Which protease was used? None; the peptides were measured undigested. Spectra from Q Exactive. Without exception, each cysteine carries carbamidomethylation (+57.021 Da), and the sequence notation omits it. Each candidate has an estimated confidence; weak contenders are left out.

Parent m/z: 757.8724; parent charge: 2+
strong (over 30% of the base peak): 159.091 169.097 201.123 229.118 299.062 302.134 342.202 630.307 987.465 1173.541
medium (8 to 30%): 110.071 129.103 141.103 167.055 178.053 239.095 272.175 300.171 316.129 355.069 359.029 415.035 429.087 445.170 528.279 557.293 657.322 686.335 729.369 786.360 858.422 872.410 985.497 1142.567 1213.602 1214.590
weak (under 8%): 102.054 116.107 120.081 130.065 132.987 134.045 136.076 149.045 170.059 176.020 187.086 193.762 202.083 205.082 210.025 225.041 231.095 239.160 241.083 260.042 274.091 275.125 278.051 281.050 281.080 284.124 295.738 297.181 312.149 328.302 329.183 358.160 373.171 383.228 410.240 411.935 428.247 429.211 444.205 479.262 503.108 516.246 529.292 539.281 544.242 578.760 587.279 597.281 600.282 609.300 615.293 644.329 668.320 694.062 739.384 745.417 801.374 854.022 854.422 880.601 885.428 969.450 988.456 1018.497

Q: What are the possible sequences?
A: DILWEEVKEAPAD 0.99

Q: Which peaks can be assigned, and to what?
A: imm(E) = 102.054, y1 = 134.045, internal-AP-CO = 141.103, imm(W) = 159.091, internal-AP = 169.097, a2 = 201.123, y2 = 205.082, b2 = 229.118, internal-LW-CO = 272.175, y3-H2O = 284.124, internal-LW = 300.171, y3 = 302.134, internal-WE = 316.129, internal-KEA = 329.183, b3 = 342.202, internal-EEV = 358.160, y4 = 373.171, internal-VKEA = 428.247, internal-LWE = 429.211, internal-WEE = 445.170, b4 = 528.279, internal-WEEV = 544.242, y10-NH3++ = 578.760, y10++ = 587.279, y6 = 630.307, b5 = 657.322, y7 = 729.369, b6 = 786.360, y8 = 858.422, b7 = 885.428, y9-H2O = 969.450, y9 = 987.465, b9 = 1142.567, y10 = 1173.541, b10 = 1213.602

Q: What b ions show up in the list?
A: b2, b3, b4, b5, b6, b7, b9 and b10.

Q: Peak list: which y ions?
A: y1, y2, y3, y4, y6, y7, y8, y9 and y10.

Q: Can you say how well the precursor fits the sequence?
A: Calculated m/z 757.8723 implies an error of +0.1 ppm.